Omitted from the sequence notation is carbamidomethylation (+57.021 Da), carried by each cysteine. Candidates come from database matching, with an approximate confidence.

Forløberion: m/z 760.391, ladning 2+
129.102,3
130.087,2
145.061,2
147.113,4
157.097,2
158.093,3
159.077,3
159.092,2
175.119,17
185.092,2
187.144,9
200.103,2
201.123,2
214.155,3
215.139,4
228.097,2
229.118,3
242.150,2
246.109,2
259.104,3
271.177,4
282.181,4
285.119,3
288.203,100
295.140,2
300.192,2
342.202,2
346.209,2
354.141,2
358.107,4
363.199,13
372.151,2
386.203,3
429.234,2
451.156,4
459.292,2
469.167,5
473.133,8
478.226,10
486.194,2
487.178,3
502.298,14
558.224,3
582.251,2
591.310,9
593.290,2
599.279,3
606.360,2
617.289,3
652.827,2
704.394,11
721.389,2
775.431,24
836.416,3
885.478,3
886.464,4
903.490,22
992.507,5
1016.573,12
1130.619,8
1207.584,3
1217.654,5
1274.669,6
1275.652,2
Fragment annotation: 175.119 (y1+ +R) | 363.199 (y3+ +ST) | 478.226 (y4+ +D) | 591.310 (y5+ +I) | 704.394 (y6+ +L) | 775.431 (y7+ +A) | 903.490 (y8+ +Q) | 1016.573 (y9+ +L) | 1130.619 (y10+ +N) | 1217.654 (y11+ +S) | 1274.669 (y12+ +G) | 145.061 (b2+ +SG) | 246.109 (b3+ +T) | 617.289 (b7+) | 158.093 (y1-NH3+) | 885.478 (y8-H2O+) | 886.464 (y8-NH3+) | 228.097 (b3-H2O+) | 285.119 (b4-H2O+) | 372.151 (b5-H2O+) | 486.194 (b6-H2O+) | 487.178 (b6-NH3+) | 599.279 (b7-H2O+) | 159.077 (GT internal) | 200.103 (QA internal) | 201.123 (ID-CO internal) | 214.155 (LQ-CO internal) | 229.118 (ID internal) | 242.150 (LQ internal) | 259.104 (GSN internal) | 342.202 (LID internal) | 429.234 (LIDS internal)
Putative peptide: SGTGSNLQALIDSTR (0.99)
PTMs: none
Molecular formula: C61H106N20O25
Calculated monoisotopic mass: 1518.7638 Da
Explained intensity: 48%
Cleavages seen: 12 of 14
Protein match: Trifunctional purine biosynthetic protein adenosine-3 (GART, P22102)

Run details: Source species: Homo sapiens. Sample conditions: clinical group: histologically normal; time: adult; material: monocytes; extract: basic reversed-phase peptide fractionation; method: basic reversed-phase fractionation, LTQ Orbitrap Elite; fraction: 12. Peptide fragmentation: HCD.